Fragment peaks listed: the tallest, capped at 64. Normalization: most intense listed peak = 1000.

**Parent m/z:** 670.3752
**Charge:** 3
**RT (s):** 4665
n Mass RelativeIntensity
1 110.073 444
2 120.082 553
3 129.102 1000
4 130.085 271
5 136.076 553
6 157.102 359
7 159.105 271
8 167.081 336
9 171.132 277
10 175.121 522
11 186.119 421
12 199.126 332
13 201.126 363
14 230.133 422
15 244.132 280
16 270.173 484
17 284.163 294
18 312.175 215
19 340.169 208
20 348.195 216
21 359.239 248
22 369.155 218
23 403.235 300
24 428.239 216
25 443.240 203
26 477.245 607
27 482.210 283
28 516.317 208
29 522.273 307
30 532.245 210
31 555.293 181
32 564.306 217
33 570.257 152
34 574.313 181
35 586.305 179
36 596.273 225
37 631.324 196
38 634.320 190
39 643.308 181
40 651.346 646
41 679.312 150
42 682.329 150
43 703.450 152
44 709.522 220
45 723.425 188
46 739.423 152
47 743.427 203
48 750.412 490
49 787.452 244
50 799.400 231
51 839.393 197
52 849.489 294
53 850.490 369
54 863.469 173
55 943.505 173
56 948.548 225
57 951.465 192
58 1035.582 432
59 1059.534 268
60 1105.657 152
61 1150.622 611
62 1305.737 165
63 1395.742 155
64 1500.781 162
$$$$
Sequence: VGLLFSGGKDSVVVYELAR
Match probability: 0.90
Modifications: none; Elemental formula: C92H149N23O27; Monoisotopic mass: 2008.0993 Da; Precursor mass error: +2.2 ppm; Share of listed intensity explained: 32%; Bond coverage: 8 of 18; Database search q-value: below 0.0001; Protein match: Sulfate adenylyltransferase subunit 2 (Cgl2815, Q8NLX1); Protein positions: 34-52; Protein's organism: Corynebacterium glutamicum; Order taken from the database: V1-K9, Y15-E16, L17-A18
Marked peaks: a2 at 129.102, y5 at 651.346, y10 at 1150.622, immonium F at 120.082, immonium Y at 136.076, y1 at 175.121, y6 at 750.412, y9 at 1035.582, b11-H2O++ at 522.273, y7 at 849.489, y3 at 359.239, y8 at 948.548, y5-NH3 at 634.320

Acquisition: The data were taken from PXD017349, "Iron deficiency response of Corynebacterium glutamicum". The sample was taken from Corynebacterium glutamicum ATCC 13032. Experimental condition: strain: ATCC 13032; genotype: wild type; material: cells; medium: glucose minimal medium; time: late exponential phase; treatment: regular iron; dose: 36 µM iron. Proteins were proteolysed with trypsin. Acquired on TripleTOF 6600.